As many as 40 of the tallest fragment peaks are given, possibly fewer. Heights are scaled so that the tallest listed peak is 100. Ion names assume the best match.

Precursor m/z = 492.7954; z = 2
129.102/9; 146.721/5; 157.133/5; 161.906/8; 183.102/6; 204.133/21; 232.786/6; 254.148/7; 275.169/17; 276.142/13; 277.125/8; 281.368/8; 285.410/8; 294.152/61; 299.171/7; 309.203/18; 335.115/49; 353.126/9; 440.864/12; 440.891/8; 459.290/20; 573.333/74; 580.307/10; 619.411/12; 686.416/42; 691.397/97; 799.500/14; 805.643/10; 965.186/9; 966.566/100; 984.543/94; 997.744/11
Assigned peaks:
204.13: y2 +GK
275.17: y3 +A
459.29: y5 +AL
573.33: y6 +N
686.42: y7 +L
799.50: y8 +L
299.17: b3 +QGL
129.10: y1-H2O
580.31: b6-NH3
Suggested sequence: QGLLNALAGK
Assignment confidence: 0.99
Other contenders: none
Elemental formula: C43H77N13O13
Theoretical neutral mass: 983.5764 Da
Precursor error: -0.1 ppm
Backbone bonds with an ion: 6 of 9
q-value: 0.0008
Precursor neutral mass: 983.576 Da

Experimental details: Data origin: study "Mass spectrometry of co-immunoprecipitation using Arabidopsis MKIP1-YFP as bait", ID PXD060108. The sample analysed here came from Arabidopsis thaliana. Conditions of this sample: strain: Col-0; extract: anti-YFP co-immunoprecipitate. The protease used was trypsin. Analysis was carried out on Q Exactive. Fragments with a clear isotope pattern were recalculated as singly charged ions.